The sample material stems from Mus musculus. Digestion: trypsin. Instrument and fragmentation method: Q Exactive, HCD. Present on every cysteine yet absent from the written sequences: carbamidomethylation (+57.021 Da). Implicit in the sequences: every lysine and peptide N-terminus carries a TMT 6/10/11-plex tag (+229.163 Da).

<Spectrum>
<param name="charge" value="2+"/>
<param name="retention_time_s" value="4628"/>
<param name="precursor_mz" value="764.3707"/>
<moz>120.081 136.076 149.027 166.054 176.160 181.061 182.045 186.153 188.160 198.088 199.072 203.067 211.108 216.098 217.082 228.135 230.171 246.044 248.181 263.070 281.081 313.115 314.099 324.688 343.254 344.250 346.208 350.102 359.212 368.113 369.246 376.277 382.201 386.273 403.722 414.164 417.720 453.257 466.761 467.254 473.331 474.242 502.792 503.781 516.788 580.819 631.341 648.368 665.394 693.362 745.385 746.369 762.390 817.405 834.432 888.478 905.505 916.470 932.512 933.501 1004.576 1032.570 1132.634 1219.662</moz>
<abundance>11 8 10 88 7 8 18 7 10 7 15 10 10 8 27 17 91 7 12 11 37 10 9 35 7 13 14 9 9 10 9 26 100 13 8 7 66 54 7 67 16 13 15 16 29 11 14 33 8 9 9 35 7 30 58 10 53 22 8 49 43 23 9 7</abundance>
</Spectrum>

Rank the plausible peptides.
RFDDAVVQSDM(+15.99)
Chance of being right: 0.99

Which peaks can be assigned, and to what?
120.08 imm F; 166.05 y1; 198.09 QS-H2O internal; 203.07 SD internal; 216.10 QS internal; 217.08 y2-CH4SO; 228.14 VQ internal; 230.17 cleaved tag; 263.07 y2-H2O; 281.08 y2; 350.10 y3-H2O; 368.11 y3; 386.27 b1; 417.72 b5(2+); 467.25 b6(2+); 516.79 b7(2+); 580.82 b8(2+); 631.34 b3-NH3; 648.37 b3; 745.39 b4-H2O; 746.37 b4-NH3; 817.41 b5-NH3; 834.43 b5; 905.51 a6; 916.47 b6-NH3; 933.50 b6; 1004.58 a7; 1032.57 b7

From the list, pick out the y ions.
y1, y2 and y3.

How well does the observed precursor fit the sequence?
Error in ppm: +2.0 (calculated m/z 764.3692).